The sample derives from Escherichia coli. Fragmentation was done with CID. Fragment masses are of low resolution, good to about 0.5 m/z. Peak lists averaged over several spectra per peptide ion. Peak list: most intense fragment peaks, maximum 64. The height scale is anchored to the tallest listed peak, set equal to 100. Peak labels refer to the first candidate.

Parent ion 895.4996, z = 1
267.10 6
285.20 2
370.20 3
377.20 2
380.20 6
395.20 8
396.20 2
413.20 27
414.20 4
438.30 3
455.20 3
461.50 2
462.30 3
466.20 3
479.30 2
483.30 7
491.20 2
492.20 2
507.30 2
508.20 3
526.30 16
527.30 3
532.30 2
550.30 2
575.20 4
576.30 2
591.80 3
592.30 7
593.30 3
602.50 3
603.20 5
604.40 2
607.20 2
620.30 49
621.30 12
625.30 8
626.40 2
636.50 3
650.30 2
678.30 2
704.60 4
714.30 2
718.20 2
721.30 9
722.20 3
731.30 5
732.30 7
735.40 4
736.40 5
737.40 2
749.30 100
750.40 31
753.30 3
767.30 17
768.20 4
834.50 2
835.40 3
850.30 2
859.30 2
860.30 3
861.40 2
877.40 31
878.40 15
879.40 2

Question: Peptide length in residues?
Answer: Length: 8 residues.

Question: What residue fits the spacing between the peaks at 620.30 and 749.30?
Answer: The gap amounts to 129.00; the matching residue is glutamate (E) at residue mass 129.04.

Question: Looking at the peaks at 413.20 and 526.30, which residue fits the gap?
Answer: Measured gap 113.10 versus residue mass 113.08: a match to leucine or isoleucine (L/I).

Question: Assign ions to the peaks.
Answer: 395.20 = y3-H2O | 413.20 = y3 | 414.20 = y3 13C | 526.30 = y4 | 527.30 = y4 13C | 620.30 = b6 | 621.30 = b6 13C | 721.30 = a7 | 749.30 = b7 | 750.40 = b7 13C | 877.40 = p-H2O

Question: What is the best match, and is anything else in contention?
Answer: AAQVLHEK
Confidence in the match: 0.99

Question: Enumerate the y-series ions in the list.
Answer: y3 and y4.

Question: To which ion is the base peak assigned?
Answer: The peak at m/z 749.30 is assigned to b7, which represents the first 7 residues (AAQVLHE), charge 1+.